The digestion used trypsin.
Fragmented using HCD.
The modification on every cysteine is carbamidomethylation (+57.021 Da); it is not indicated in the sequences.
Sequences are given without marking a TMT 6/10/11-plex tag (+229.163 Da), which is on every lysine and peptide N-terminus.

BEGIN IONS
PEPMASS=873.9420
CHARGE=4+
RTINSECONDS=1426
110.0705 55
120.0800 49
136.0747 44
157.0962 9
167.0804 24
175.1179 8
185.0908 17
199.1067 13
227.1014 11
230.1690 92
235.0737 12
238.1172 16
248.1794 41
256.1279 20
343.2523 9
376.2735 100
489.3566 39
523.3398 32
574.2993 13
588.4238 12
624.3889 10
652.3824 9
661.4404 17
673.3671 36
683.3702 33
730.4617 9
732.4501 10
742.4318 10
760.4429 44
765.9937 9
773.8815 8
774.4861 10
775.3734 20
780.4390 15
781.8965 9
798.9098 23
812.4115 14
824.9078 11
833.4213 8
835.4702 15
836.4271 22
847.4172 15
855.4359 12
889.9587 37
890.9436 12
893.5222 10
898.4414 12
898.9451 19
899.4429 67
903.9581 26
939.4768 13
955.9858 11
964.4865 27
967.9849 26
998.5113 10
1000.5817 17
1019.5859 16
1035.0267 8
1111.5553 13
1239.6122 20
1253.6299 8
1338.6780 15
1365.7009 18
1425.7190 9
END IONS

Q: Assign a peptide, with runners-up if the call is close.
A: ENTVYQFQVSAM[+15.9949]NIAGLGAPSAVSECFK
Estimated confidence: 99%

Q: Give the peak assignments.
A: 376.2735 = y1; 230.1690 = tag ion; 899.4429 = y5; 120.0800 = Imm-F; 136.0747 = Imm-Y; 673.3671 = b4; 683.3702 = y3; 523.3398 = y2; 964.4865 = b6; 836.4271 = b5; 1239.6122 = b8; 256.1279 = int(APS); 238.1172 = int(APS-H2O); 1338.6780 = b9; 812.4115 = y4; 1111.5553 = b7; 574.2993 = b3; 998.5113 = y6; 1425.7190 = b10; 1253.6299 = y9

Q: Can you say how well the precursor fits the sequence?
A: Expected m/z 873.9440; deviation -2.3 ppm.

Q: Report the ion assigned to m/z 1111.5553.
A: The peak at m/z 1111.5553 belongs to b7, i.e. the first 7 residues (ENTVYQF), charge 1+.

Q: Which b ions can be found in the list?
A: b3, b4, b5, b6, b7, b8, b9 and b10.

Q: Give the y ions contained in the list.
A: y1, y2, y3, y4, y5, y6 and y9.